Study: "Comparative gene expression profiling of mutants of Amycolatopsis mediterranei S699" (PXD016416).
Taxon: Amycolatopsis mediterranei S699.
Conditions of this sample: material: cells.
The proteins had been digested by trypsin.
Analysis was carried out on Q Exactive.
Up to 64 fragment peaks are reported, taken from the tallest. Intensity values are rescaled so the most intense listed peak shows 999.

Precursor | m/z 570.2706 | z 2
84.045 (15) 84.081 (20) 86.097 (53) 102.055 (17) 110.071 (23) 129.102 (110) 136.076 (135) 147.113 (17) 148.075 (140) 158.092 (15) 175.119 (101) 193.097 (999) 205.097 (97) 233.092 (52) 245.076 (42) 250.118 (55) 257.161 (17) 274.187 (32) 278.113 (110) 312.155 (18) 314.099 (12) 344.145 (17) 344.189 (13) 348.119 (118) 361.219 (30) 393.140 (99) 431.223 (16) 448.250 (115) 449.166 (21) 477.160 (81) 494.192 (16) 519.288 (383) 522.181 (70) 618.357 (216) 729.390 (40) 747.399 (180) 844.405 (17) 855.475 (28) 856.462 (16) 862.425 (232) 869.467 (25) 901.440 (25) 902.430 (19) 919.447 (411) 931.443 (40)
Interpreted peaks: 175.119 = y(1) +R | 274.187 = y(2) +V | 361.219 = y(3) +S | 448.250 = y(4) +S | 519.288 = y(5) +A | 618.357 = y(6) +V | 747.399 = y(7) +E | 862.425 = y(8) +D | 919.447 = y(9) +G | 278.113 = b(2) +(+57.02)-YG | 393.140 = b(3) +D | 522.181 = b(4) +E | 158.092 = y(1)-NH3 | 257.161 = y(2)-NH3 | 344.189 = y(3)-NH3 | 431.223 = y(4)-NH3 | 729.390 = y(7)-H2O | 901.440 = y(9)-H2O | 193.097 = a(1) | 250.118 = a(2) | 245.076 = DE internal | 344.145 = DEV internal | 84.045 = imm(E-H2O) | 102.055 = imm(E) | 136.076 = imm(Y)
Top hit: (+57.02)-YGDEVASSVR
How sure: 80%
Also possible: none found
Measured neutral mass: 1138.527 Da